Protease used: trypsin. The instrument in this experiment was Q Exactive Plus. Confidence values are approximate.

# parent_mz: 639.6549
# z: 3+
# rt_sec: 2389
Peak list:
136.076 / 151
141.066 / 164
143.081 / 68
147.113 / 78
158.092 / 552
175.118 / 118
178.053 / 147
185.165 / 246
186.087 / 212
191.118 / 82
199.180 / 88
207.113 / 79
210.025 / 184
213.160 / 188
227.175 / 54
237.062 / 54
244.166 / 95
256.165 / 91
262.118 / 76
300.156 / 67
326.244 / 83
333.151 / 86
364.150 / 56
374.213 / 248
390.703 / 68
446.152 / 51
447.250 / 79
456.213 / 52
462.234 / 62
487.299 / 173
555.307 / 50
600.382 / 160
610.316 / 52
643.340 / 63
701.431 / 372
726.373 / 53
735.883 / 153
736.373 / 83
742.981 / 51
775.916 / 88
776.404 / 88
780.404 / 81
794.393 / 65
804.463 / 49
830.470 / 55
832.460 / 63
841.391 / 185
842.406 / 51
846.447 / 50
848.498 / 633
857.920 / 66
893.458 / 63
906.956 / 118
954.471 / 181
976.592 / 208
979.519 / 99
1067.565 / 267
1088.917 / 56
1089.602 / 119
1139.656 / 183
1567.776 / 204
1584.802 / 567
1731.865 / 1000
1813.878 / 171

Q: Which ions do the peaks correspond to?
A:
175.12 y1 +R
374.21 y3 +AQ
487.30 y4 +I
600.38 y5 +L
701.43 y6 +T
848.50 y7 +F
976.59 y8 +K
1139.66 y9 +Y
735.88 y12++ +TDD
1584.80 y13 +N
1731.87 y14 +F
186.09 b2 +NA
333.15 b3 +F
1567.78 y13-NH3
857.92 y14-NH3++
158.09 a2
199.18 int(LI-CO)
227.18 int(LI)
262.12 int(FN)
446.15 int(NTDD)
136.08 imm(Y)

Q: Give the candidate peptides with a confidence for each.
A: NAFNTDDYKFTLIAQR
Chance of being right: 0.99
Alternative assignments: nothing close

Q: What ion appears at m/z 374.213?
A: The peak at m/z 374.213 belongs to y3, i.e. the last 3 residues (AQR), charge 1+.

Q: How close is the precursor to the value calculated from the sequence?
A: From the calculated m/z, 639.6549, an error of 0.0 ppm follows.